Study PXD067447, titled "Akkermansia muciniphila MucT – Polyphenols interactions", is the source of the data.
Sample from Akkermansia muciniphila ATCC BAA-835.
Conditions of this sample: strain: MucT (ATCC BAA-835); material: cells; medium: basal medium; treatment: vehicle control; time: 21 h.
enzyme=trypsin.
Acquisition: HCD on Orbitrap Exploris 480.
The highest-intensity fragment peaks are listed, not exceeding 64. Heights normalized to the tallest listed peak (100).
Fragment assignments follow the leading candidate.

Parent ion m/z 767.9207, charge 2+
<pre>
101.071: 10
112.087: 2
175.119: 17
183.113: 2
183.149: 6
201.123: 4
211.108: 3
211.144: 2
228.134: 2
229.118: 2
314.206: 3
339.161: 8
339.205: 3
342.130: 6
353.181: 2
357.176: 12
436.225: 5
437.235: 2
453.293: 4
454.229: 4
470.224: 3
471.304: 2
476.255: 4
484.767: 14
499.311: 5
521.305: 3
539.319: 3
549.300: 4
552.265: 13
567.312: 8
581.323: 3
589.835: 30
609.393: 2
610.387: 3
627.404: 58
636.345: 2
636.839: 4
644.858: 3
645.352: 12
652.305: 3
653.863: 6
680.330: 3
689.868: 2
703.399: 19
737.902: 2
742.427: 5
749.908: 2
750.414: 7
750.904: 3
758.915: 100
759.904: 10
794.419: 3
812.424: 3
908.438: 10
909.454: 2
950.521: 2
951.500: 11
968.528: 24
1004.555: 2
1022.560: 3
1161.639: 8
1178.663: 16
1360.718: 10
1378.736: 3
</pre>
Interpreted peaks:
m/z 758.92: prec-H2O(2+)
m/z 627.40: y5
m/z 589.84: y10(2+)
m/z 968.53: y8
m/z 703.40: y12(2+)
m/z 175.12: y1
m/z 1178.66: y10
m/z 484.77: y8(2+)
m/z 552.27: int. PIPED
m/z 357.18: b3
m/z 645.35: y11-NH3(2+)
m/z 951.50: y8-NH3
m/z 1360.72: b12
m/z 908.44: b8
m/z 101.07: immonium Q
m/z 567.31: b5
m/z 1161.64: y10-NH3
m/z 342.13: int. PED
m/z 183.15: int. PI-CO
m/z 653.86: y11(2+)
m/z 742.43: y6
m/z 499.31: y4
m/z 549.30: b5-H2O
m/z 476.26: y8-NH3(2+)
m/z 201.12: a2
m/z 454.23: b4
m/z 453.29: int. KPAR
m/z 211.11: b2-H2O
m/z 581.32: y10-NH3(2+)
m/z 644.86: y11-H2O(2+)
m/z 339.21: int. QPI
m/z 470.22: int. PEDK
m/z 539.32: a5
m/z 950.52: y8-H2O
m/z 229.12: b2
m/z 228.13: int. VQ
m/z 211.14: int. PI
m/z 112.09: immonium R-NH3
Top candidate: EVQPIPEDKPARR, probability 99%
Mods: none; Mass error: +0.3 ppm; Explained intensity: 84%; Bond coverage: 9 of 12; Protein: RNA helicase (Amuc_0452, B2UNH8); Position in protein: 429-441